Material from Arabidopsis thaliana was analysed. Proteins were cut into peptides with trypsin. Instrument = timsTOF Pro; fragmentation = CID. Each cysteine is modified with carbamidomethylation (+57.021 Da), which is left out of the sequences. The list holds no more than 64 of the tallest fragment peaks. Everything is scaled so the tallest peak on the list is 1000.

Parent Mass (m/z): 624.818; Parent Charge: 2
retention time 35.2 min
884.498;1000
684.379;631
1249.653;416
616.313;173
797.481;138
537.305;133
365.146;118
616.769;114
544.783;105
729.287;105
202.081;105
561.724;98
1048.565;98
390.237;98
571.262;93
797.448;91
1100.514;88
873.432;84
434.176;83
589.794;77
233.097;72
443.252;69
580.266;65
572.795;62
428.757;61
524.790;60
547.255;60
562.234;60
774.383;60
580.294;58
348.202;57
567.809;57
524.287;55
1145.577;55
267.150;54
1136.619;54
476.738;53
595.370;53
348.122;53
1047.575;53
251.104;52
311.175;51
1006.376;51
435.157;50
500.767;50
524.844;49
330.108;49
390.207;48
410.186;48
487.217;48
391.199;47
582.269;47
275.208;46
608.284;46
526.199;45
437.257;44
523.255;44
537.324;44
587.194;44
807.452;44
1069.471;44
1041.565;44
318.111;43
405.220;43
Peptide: NSYSIFFDKK
Probability correct: 0.99
Modified residues: none
Chemical formula: C59H85N13O17
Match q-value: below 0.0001
From protein: Acetyl-coenzyme A carboxylase carboxyl transferase subunit beta, chloroplastic (accD, P56765)
Position in protein: 92-101
Taxon: Arabidopsis thaliana
Residues the ladder does not order: N1-S2
Annotated peaks: y(7) = 884.498, y(5) = 684.379, parent-17^2 = 616.313, y(4) = 537.305, b(3) = 365.146, b(2) = 202.081, y(3) = 390.237, y(6) = 797.448, y(8)^2 iso1 = 524.790, b(5)-18 = 547.255, y(8)^2 = 524.287, b(3)-17 = 348.122, int(SY) = 251.104, b(4)-17 = 435.157, int(FDK) = 391.199, y(2) = 275.208, int(IFFD) = 523.255